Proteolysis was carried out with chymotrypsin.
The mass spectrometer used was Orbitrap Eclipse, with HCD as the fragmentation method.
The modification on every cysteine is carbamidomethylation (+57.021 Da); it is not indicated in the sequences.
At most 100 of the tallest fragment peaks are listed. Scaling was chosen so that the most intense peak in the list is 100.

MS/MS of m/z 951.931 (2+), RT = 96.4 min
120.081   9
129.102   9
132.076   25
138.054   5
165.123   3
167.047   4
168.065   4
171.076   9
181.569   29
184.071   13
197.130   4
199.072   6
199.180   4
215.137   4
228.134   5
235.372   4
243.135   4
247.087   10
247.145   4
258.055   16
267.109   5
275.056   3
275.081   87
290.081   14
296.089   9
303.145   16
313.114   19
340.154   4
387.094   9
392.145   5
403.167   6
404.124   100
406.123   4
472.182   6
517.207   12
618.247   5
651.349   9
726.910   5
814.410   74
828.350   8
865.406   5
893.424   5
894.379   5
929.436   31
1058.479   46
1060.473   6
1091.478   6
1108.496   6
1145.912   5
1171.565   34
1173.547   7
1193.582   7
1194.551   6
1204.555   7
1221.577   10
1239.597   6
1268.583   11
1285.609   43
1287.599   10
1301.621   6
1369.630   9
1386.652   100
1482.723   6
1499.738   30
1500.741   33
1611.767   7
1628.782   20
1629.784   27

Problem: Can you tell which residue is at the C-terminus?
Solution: Phenylalanine (F)

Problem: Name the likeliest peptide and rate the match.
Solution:
1. NCEITNLEDYRESIF [99%]

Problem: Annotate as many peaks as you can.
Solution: 120.081 = F immonium; 197.130 = int(IT-H2O); 215.137 = int(IT); 228.134 = int(NL); 243.135 = int(EI); 247.087 = a(2); 258.055 = b(2)-NH3; 275.081 = b(2); 290.081 = int(CE); 387.094 = b(3)-NH3; 403.167 = int(CEI); 404.124 = b(3); 517.207 = b(4); 651.349 = y(5); 814.410 = y(6); 828.350 = b(7)-NH3; 929.436 = y(7); 1058.479 = y(8); 1171.565 = y(9); 1268.583 = y(10)-NH3; 1285.609 = y(10); 1369.630 = y(11)-NH3; 1386.652 = y(11); 1482.723 = y(12)-NH3; 1499.738 = y(12); 1500.741 = y(12) isotope; 1611.767 = y(13)-NH3; 1628.782 = y(13); 1629.784 = y(13) isotope

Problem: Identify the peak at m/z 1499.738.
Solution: The identity of the m/z 1499.738 peak is y(12): the last 12 residues (ITNLEDYRESIF), charge 1+.

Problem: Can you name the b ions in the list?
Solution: b2, b3 and b4.